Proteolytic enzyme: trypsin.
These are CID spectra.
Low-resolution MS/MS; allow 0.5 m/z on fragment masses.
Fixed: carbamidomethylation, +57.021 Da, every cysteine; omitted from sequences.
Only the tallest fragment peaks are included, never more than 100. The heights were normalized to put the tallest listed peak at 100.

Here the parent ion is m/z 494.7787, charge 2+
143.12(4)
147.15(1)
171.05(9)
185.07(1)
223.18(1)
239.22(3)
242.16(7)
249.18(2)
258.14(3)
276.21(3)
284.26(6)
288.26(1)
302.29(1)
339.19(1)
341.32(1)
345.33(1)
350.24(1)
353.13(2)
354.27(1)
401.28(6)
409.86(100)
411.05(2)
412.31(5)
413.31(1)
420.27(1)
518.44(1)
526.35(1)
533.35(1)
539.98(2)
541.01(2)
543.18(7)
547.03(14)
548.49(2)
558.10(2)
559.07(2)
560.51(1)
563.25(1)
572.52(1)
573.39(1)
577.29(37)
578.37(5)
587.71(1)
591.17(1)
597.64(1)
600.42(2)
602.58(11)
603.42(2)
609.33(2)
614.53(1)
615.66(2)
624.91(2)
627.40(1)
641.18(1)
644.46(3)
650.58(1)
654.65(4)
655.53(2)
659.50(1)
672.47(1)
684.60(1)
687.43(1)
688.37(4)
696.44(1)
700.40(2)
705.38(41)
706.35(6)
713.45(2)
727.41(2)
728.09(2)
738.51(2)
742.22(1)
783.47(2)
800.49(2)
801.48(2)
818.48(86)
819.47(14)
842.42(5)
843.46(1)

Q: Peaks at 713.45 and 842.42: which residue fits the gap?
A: The distance between the peaks is 128.97, which fits the residue mass of glutamate (E), 129.04.

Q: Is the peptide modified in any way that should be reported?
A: Modifications to report: none.

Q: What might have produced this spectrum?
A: AVLQMGLEK
Conf.: 0.99

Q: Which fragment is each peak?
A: 143.12 is a2; 171.05 is b2; 258.14 is y2-H2O; 276.21 is y2; 284.26 is b3; 409.86 is y7++; 412.31 is b4; 413.31 is b4 isotope; 543.18 is b5; 577.29 is y5; 578.37 is y5 isotope; 688.37 is y6-NH3; 705.38 is y6; 706.35 is y6 isotope; 713.45 is b7; 818.48 is y7; 819.47 is y7 isotope; 842.42 is b8; 843.46 is b8 isotope

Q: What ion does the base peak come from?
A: m/z 409.86 is assigned as y7++, that is, the last 7 residues (LQMGLEK), charge 2+.

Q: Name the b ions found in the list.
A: b2, b3, b4, b5, b7 and b8.